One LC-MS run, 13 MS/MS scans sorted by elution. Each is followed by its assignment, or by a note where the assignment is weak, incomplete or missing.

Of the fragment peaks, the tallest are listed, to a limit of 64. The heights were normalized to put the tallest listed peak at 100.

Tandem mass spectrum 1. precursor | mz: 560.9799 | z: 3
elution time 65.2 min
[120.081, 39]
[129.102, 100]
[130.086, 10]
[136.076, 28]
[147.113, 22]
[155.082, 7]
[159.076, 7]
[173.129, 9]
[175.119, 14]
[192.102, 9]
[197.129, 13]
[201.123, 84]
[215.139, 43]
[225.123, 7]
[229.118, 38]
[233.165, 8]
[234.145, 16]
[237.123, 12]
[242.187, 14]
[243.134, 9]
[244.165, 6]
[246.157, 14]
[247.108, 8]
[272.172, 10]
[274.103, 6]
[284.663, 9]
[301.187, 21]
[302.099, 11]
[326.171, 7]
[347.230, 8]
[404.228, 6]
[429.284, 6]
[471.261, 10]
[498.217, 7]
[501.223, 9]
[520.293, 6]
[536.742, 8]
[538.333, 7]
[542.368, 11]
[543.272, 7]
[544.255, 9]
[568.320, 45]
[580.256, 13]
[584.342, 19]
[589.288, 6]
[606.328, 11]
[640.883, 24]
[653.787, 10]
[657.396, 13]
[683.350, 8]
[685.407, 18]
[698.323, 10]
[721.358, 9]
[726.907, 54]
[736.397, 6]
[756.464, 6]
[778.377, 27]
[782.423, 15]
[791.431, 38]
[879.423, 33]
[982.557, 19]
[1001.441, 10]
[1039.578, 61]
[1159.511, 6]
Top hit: no confident match

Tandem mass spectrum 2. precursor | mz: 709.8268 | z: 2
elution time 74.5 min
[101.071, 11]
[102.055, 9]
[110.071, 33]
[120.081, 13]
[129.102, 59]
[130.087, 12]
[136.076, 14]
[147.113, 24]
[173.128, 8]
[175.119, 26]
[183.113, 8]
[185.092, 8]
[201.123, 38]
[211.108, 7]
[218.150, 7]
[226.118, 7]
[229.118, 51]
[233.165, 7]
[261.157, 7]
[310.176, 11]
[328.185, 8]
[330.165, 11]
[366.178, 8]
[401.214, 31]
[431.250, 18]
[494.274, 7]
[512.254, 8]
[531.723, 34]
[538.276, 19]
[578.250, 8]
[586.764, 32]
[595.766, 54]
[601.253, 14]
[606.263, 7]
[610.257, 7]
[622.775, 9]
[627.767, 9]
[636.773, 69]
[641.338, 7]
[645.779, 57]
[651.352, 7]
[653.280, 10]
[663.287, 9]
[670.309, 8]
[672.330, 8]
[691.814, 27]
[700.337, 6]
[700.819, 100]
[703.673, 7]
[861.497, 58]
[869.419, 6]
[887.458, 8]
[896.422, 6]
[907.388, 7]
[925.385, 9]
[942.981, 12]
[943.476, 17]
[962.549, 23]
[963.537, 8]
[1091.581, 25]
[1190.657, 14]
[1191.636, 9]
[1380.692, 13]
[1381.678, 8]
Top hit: LDHKFDLMYAK with a calcium ion in place of two protons (+37.947 Da); the site is not settled
Confidence in the match: 90%
Peak annotations: 147.113 (y1); 218.150 (y2); 512.254 (y4); 925.385 (y7); 595.766 (y9++); 653.280 (y10++); 229.118 (b2); 366.178 (b3); 494.274 (b4); 641.338 (b5); 907.388 (b7); 601.253 (b9++); 636.773 (b10++); 129.102 (y1-H2O); 130.087 (y1-NH3); 586.764 (y9-H2O++); 211.108 (b2-H2O); 627.767 (b10-H2O++); 201.123 (a2); 700.819 (precursor-H2O++); 110.071 (immonium H); 120.081 (immonium F); 136.076 (immonium Y)

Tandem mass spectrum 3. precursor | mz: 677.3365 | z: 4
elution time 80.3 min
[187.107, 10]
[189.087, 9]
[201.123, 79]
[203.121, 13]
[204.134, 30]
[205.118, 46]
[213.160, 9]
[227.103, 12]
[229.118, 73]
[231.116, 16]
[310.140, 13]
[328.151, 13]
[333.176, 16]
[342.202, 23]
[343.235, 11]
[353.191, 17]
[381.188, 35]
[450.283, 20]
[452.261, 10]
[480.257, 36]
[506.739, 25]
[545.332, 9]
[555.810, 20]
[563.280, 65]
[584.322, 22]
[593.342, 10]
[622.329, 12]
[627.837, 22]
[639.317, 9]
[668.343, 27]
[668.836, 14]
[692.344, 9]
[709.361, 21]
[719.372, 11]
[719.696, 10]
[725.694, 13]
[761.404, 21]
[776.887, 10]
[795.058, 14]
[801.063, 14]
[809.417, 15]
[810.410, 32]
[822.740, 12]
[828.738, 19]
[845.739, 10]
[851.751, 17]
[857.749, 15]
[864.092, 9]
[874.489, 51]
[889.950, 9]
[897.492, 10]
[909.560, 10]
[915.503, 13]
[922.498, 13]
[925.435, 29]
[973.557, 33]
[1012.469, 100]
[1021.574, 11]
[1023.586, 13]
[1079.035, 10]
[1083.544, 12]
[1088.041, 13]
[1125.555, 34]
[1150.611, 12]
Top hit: unknown

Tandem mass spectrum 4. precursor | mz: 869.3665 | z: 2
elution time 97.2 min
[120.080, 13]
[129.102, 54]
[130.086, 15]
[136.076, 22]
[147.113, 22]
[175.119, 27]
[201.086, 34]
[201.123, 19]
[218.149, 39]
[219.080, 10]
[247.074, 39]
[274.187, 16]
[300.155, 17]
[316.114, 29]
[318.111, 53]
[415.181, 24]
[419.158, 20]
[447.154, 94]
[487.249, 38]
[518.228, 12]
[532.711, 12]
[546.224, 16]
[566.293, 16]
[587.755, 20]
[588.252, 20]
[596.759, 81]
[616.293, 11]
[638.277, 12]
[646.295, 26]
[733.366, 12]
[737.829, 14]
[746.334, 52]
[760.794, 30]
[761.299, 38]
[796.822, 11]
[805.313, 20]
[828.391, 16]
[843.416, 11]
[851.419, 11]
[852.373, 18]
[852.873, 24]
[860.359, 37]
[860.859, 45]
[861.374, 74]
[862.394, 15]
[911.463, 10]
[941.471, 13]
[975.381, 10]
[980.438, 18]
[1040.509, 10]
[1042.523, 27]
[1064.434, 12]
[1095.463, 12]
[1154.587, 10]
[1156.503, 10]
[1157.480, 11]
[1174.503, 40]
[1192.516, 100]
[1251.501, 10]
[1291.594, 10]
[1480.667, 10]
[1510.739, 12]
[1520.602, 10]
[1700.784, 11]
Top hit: MDAEVPDVNIEGPDAK and a calcium ion in place of two protons (+37.947 Da), position not fixed by the fragments
Confidence in the match: 90%
Peak annotations: 147.113 (y1); 218.149 (y2); 487.249 (y5); 616.293 (y6); 843.416 (y8); 1095.463 (y10); 1192.516 (y11); 596.759 (y11++); 646.295 (y12++); 746.334 (y14++); 247.074 (b2); 318.111 (b3); 447.154 (b4); 546.224 (b5); 129.102 (y1-H2O); 130.086 (y1-NH3); 201.123 (y2-NH3); 1174.503 (y11-H2O); 587.755 (y11-H2O++); 588.252 (y11-NH3++); 219.080 (a2); 419.158 (a4); 518.228 (a5); 860.359 (precursor-H2O++); 860.859 (precursor-NH3++); 201.086 (internal-AE); 300.155 (internal-AEV); 316.114 (internal-DAE); 415.181 (internal-DAEV)

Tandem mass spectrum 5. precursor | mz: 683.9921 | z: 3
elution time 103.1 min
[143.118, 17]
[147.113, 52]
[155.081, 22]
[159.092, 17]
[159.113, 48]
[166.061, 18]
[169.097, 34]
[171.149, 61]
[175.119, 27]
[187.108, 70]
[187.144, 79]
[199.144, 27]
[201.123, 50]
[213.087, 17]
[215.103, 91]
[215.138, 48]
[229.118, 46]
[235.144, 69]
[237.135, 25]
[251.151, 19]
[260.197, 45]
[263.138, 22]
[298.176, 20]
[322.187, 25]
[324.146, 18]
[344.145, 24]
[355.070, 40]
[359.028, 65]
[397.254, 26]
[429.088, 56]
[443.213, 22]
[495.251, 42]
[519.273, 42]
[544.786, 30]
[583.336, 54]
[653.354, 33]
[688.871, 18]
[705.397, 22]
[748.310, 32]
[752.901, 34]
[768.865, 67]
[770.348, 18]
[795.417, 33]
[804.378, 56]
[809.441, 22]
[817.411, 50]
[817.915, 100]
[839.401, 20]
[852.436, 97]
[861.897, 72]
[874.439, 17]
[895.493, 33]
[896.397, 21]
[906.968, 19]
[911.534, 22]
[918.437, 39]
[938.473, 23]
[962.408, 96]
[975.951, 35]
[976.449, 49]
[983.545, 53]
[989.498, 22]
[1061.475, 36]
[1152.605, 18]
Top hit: VDIDAPDVDVHGPDWHLK with a sodium ion in place of a proton (+21.982 Da); the site is not settled
Confidence in the match: 90%
Peak annotations: 147.113 (y1); 260.197 (y2); 397.254 (y3); 583.336 (y4); 795.417 (y6); 852.436 (y7); 989.498 (y8); 495.251 (y8++); 544.786 (y9++); 768.865 (y13++); 804.378 (y14++); 861.897 (y15++); 918.437 (y16++); 975.951 (y17++); 215.103 (b2); 443.213 (b4); 748.310 (b7); 962.408 (b9); 1061.475 (b10); 187.108 (a2); 155.081 (internal-GP); 169.097 (internal-AP); 201.123 (internal-DI-CO); 213.087 (internal-PD); 229.118 (internal-DI); 237.135 (internal-VH); 251.151 (internal-HL); 324.146 (internal-WH); 344.145 (internal-DID); 159.092 (immonium W); 976.449 (y17++ isotope)

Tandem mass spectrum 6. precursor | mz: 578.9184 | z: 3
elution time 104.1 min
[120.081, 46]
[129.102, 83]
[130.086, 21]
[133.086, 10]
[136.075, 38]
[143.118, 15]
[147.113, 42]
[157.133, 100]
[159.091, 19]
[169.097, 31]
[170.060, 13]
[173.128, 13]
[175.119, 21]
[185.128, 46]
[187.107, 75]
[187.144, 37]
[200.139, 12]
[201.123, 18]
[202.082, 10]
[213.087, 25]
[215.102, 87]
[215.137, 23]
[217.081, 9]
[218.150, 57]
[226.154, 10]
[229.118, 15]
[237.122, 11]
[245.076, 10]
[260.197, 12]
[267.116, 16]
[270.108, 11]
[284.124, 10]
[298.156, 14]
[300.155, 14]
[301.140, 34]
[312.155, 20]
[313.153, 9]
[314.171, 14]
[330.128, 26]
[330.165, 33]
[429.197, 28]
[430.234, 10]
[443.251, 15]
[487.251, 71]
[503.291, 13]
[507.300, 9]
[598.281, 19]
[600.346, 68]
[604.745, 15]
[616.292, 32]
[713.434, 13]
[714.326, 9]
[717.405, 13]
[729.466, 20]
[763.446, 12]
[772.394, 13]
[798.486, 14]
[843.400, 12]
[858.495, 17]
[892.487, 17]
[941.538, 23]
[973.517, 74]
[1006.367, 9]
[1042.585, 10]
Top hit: VDVDVPDVNIEGPDAK + an iron(III) ion in place of three protons (+52.911 Da) (site open)
Confidence in the match: 90%
Peak annotations: 147.113 (y1); 218.150 (y2); 487.251 (y5); 616.292 (y6); 215.102 (b2); 314.171 (b3); 429.197 (b4); 1006.367 (b9); 129.102 (y1-H2O); 130.086 (y1-NH3); 200.139 (y2-H2O); 201.123 (y2-NH3); 598.281 (y6-H2O); 187.107 (a2); 270.108 (internal-GPD); 284.124 (internal-EGP); 300.155 (internal-IEG); 312.155 (internal-DVP); 330.128 (internal-DVD)

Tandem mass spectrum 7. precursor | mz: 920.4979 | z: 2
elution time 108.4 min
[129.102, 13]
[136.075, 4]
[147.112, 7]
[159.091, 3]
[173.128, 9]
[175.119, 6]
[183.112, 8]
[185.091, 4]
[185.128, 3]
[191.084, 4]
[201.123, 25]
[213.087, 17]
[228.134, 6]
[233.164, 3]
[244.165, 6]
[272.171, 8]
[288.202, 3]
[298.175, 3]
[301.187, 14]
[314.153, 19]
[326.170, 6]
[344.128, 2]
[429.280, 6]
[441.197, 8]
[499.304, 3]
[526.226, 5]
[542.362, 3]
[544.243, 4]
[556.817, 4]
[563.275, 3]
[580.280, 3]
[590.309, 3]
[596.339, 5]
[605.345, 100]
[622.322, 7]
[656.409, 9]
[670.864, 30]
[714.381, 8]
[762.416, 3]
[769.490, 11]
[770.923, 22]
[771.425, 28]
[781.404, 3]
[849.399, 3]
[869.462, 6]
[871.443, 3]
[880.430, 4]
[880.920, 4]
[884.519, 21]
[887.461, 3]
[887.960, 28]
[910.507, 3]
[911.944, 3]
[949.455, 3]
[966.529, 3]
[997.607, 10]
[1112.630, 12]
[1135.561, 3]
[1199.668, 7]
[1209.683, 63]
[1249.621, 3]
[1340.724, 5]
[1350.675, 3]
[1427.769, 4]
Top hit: APKISM[Oxidation]PDVDLNLKGPK at M+1
Confidence in the match: 40%
Competing matches: APKISM[Oxidation]PDVDLNIKGPK at M+1 (prob. 40%)
Mass alone cannot separate the I and L versions.
Peak annotations under the best match: 147.112 (y1); 244.165 (y2); 301.187 (y3); 429.280 (y4); 542.362 (y5); 656.409 (y6); 769.490 (y7); 884.519 (y8); 129.102 (y1-H2O)

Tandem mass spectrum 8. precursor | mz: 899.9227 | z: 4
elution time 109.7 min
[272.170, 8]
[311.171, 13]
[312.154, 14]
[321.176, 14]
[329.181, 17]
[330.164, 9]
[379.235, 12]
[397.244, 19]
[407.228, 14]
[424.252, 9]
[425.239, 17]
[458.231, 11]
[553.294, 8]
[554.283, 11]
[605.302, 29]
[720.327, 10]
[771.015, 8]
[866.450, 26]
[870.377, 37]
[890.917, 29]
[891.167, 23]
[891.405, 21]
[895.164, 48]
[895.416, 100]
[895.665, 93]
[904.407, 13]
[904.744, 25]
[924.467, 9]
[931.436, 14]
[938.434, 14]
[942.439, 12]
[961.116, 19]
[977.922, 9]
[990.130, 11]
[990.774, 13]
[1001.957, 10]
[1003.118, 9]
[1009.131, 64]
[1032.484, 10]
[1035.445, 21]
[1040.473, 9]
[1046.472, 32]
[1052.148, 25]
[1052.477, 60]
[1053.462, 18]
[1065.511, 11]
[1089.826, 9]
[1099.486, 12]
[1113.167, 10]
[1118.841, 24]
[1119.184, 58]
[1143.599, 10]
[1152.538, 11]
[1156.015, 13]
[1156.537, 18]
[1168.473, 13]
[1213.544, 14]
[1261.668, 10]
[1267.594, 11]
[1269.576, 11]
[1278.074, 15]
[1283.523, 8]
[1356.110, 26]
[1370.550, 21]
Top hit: QLSLEGSGLGVEDLKDNTPSGKSDDDFADFHSSK at M+1
Confidence in the match: 99%
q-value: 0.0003
Peak annotations: 321.176 (y3); 458.231 (y4); 605.302 (y5); 720.327 (y6); 938.434 (y8); 1053.462 (y9); 1168.473 (y10); 1283.523 (y11); 1370.550 (y12); 870.377 (y16++); 977.922 (y18++); 1035.445 (y19++); 1099.486 (y20++); 1156.015 (y21++); 771.015 (y21+++); 1213.544 (y22++); 1278.074 (y23++); 1356.110 (y25++); 904.407 (y25+++); 961.116 (y27+++); 990.130 (y28+++); 1009.131 (y29+++); 1052.148 (y30+++); 1089.826 (y31+++); 1118.841 (y32+++); 1156.537 (y33+++); 329.181 (b3); 311.171 (b3-H2O); 312.154 (b3-NH3); 424.252 (b4-H2O); 425.239 (b4-NH3); 553.294 (b5-H2O); 554.283 (b5-NH3); 924.467 (b10-H2O); 1267.594 (b13-H2O); 895.164 (precursor-H2O++++); 895.416 (precursor-NH3++++); 330.164 (internal-SLE); 895.665 (precursor-NH3++++ isotope); 904.744 (y25+++ isotope); 1052.477 (y30+++ isotope); 1119.184 (y32+++ isotope)

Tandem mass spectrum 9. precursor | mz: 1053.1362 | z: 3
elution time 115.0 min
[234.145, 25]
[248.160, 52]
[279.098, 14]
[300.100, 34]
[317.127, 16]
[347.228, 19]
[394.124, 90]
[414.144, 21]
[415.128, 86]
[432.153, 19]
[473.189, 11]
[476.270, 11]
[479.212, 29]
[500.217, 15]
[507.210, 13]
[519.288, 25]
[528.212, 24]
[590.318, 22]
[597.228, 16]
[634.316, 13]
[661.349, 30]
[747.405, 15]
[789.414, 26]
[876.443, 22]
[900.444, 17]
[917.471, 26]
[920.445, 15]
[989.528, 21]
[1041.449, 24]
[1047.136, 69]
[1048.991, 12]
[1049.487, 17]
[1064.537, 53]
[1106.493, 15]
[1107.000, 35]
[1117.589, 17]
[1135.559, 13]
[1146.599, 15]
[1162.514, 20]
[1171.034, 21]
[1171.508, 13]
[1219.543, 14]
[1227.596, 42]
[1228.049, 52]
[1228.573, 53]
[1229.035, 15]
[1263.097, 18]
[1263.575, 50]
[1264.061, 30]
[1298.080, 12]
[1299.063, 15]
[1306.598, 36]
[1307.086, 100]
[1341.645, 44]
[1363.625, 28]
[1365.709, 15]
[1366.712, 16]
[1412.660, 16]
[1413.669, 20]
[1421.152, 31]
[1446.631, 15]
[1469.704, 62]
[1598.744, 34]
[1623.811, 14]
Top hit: QGMDLSANQDEETDQ[Deamidated]ETFQLEIDRDTK
Confidence in the match: 70%
Competing matches: QGMDLSAN[Deamidated]QDEETDQETFQLEIDRDTK (prob. 10%); QGMDLSANQ[Deamidated]DEETDQETFQLEIDRDTK (prob. 5%)
The fragments leave the site open.
Peak annotations under the best match: 248.160 (y2); 519.288 (y4); 634.316 (y5); 747.405 (y6); 876.443 (y7); 989.528 (y8); 1117.589 (y9); 1365.709 (y11); 1623.811 (y13); 920.445 (y15++); 1049.487 (y17++); 1107.000 (y18++); 1171.034 (y19++); 1228.049 (y20++); 1263.575 (y21++); 1307.086 (y22++); 1363.625 (y23++); 1421.152 (y24++); 317.127 (b3); 432.153 (b4); 1162.514 (y19-NH3++); 1219.543 (y20-NH3++); 1298.080 (y22-H2O++); 300.100 (b3-NH3); 414.144 (b4-H2O); 415.128 (b4-NH3); 528.212 (b5-NH3); 1446.631 (b25-H2O++); 1047.136 (precursor-H2O+++); 507.210 (internal-Q[Deamidated]ETF); 1366.712 (y11 isotope)

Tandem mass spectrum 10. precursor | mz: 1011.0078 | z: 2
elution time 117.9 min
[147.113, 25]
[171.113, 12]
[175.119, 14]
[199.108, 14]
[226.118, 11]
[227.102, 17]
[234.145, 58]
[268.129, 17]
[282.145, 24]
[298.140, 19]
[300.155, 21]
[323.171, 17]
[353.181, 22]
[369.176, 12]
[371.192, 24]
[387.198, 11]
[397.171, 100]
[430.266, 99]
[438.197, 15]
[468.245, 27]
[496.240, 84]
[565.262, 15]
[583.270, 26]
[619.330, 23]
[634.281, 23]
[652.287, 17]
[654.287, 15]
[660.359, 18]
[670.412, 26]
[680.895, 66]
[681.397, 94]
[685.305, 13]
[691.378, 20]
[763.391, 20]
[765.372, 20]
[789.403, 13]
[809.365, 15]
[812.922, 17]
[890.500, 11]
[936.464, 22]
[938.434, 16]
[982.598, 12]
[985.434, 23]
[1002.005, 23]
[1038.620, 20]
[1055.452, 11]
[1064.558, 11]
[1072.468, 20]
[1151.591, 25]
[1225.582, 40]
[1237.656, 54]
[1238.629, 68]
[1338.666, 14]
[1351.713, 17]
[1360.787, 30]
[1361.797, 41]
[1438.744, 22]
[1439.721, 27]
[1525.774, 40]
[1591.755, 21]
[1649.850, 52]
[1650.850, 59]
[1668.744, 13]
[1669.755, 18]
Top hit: IN[Ammonia-loss]GEVSSISSKFETEPVSK
Confidence in the match: 70%
Peak annotations: 147.113 (y1); 234.145 (y2); 430.266 (y4); 660.359 (y6); 789.403 (y7); 936.464 (y8); 1064.558 (y9); 1151.591 (y10); 1238.629 (y11); 1351.713 (y12); 1438.744 (y13); 1525.774 (y14); 763.391 (y14++); 812.922 (y15++); 268.129 (b3); 397.171 (b4); 496.240 (b5); 583.270 (b6); 1591.755 (b15); 565.262 (b6-H2O); 652.287 (b7-H2O); 765.372 (b8-H2O); 369.176 (a4); 468.245 (a5); 1002.005 (precursor-H2O++); 199.108 (internal-EP-CO); 227.102 (internal-EP)

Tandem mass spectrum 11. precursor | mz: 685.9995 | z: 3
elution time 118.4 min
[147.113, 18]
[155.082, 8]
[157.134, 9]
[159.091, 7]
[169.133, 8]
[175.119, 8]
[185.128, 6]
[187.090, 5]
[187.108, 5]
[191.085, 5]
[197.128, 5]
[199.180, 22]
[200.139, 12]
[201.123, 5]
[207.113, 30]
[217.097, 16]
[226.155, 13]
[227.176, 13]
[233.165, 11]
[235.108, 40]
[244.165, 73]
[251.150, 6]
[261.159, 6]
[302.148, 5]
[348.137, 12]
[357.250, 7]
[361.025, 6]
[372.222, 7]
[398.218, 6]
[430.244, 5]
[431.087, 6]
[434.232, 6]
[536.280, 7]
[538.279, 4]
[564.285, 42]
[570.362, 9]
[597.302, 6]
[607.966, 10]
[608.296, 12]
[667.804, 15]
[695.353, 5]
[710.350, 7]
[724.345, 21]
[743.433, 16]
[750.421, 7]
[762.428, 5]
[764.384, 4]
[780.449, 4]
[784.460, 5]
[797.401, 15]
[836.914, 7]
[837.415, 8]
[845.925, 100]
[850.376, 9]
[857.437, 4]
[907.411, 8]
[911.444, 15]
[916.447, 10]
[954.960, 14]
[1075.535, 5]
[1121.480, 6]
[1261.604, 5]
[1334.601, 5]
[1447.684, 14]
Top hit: FSMPGFKGEGPDVDVNLPK with a sodium ion in place of a proton (+21.982 Da); the site is not settled
Confidence in the match: 90%
Peak annotations: 147.113 (y1); 244.165 (y2); 357.250 (y3); 570.362 (y5); 1075.535 (y10); 538.279 (y10++); 1261.604 (y12); 695.353 (y13++); 797.401 (y15++); 845.925 (y16++); 564.285 (y16+++); 911.444 (y17++); 607.966 (y17+++); 954.960 (y18++); 235.108 (b2); 850.376 (b16++); 226.155 (y2-H2O); 836.914 (y16-H2O++); 837.415 (y16-NH3++); 217.097 (b2-H2O); 348.137 (b3-H2O); 207.113 (a2); 155.082 (internal-PG); 302.148 (internal-PGF); 430.244 (internal-PGFK); 608.296 (y17+++ isotope)

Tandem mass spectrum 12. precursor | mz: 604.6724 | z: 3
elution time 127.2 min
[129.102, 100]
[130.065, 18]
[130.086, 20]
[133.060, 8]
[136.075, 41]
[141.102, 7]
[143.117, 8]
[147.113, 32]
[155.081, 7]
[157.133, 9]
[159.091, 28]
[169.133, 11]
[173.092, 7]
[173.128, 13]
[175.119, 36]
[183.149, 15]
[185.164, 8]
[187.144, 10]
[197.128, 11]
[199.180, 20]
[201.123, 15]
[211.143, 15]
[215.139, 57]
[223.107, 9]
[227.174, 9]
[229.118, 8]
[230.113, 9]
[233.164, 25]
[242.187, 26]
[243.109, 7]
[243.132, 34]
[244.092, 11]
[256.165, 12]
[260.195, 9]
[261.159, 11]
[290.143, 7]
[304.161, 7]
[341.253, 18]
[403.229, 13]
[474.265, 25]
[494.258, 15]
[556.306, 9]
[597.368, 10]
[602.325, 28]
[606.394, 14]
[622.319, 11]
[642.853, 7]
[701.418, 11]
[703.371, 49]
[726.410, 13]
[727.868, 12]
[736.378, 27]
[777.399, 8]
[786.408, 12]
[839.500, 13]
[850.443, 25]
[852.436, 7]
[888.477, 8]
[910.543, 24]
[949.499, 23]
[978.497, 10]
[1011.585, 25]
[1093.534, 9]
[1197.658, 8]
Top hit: LKVPPAIN[Deamidated]QFTQALDR
Confidence in the match: 98%
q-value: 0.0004
Peak annotations: 175.119 (y1); 290.143 (y2); 403.229 (y3); 474.265 (y4); 602.325 (y5); 703.371 (y6); 850.443 (y7); 978.497 (y8); 1093.534 (y9); 736.378 (y13++); 242.187 (b2); 341.253 (b3); 606.394 (b6); 727.868 (y13-NH3++); 777.399 (y14-NH3++); 211.143 (b4-NH3++); 494.258 (internal-PPAIN[Deamidated]); 622.319 (internal-PPAIN[Deamidated]Q)

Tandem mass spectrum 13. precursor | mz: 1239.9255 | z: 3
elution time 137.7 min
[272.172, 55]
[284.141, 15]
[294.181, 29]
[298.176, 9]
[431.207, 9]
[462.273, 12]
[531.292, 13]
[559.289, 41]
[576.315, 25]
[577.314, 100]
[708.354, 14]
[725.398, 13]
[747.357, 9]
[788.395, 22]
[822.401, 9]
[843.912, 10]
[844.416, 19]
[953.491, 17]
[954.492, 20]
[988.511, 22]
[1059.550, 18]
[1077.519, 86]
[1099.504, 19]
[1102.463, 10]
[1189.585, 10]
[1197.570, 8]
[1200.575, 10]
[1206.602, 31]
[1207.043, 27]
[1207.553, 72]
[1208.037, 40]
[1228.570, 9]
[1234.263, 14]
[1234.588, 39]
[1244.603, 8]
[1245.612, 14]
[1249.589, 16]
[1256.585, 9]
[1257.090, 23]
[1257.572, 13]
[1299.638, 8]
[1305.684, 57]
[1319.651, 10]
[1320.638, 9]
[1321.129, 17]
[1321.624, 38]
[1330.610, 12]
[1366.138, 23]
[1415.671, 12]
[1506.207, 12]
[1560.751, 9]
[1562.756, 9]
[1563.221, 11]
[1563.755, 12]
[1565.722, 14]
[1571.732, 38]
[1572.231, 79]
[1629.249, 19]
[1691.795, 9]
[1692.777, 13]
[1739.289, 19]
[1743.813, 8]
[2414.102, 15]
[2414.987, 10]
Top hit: KIGYNPDTVAFVPISGWNGDNMLEPSANMPWFK with a sodium ion in place of a proton (+21.982 Da) (unlocalised)
Confidence in the match: 40%
Peak annotations: 294.181 (y2); 577.314 (y4); 708.354 (y5); 822.401 (y6); 1077.519 (y9); 1319.651 (y11); 1207.043 (y21++); 1571.732 (y28++); 462.273 (b4); 576.315 (b5); 788.395 (b7); 988.511 (b9); 1059.550 (b10); 1305.684 (b12); 1321.129 (b24++); 1563.221 (y28-NH3++); 559.289 (b5-NH3); 1189.585 (b11-NH3); 284.141 (internal-PW); 298.176 (internal-PIS); 431.207 (internal-PWF); 1207.553 (y21++ isotope); 1321.624 (b24++ isotope); 1572.231 (y28++ isotope)

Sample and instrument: The study's record names Homo sapiens and Mus musculus. Protease used: trypsin. Mass spectrometer: Q Exactive.